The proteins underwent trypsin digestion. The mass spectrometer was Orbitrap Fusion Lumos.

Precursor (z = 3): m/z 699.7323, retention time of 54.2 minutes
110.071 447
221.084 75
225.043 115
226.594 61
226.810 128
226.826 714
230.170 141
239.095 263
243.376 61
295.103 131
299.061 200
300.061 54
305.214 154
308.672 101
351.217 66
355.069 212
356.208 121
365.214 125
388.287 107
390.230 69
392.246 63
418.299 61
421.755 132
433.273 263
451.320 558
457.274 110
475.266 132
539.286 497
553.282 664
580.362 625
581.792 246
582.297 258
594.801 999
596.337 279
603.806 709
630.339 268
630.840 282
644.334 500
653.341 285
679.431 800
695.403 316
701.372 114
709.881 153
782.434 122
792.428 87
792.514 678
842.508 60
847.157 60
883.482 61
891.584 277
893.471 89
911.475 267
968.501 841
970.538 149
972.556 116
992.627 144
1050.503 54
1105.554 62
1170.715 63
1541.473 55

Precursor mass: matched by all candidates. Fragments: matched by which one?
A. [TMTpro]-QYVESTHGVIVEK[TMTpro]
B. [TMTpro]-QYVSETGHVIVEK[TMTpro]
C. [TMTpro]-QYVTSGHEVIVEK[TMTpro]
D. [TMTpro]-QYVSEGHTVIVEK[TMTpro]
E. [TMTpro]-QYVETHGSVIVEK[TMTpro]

Choice D, [TMTpro]-QYVSEGHTVIVEK[TMTpro]. Matched b and y ions per candidate: 12 for A, 13 for B, 13 for C, 17 for D and 11 for E.

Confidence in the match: secure
Annotated peaks:
  451.320 y1
  580.362 y2
  679.431 y3
  792.514 y4
  891.584 y5
  992.627 y6
  433.273 b1
  596.337 b2
  695.403 b3
  782.434 b4
  911.475 b5
  968.501 b6
  1105.554 b7
  553.282 b7(2+)
  603.806 b8(2+)
  653.341 b9(2+)
  709.881 b10(2+)
  893.471 b5-18
  594.801 b8-18(2+)
  644.334 b9-18(2+)
  701.372 b10-17(2+)
  883.482 a5
  110.071 imm H
  305.214 intact tag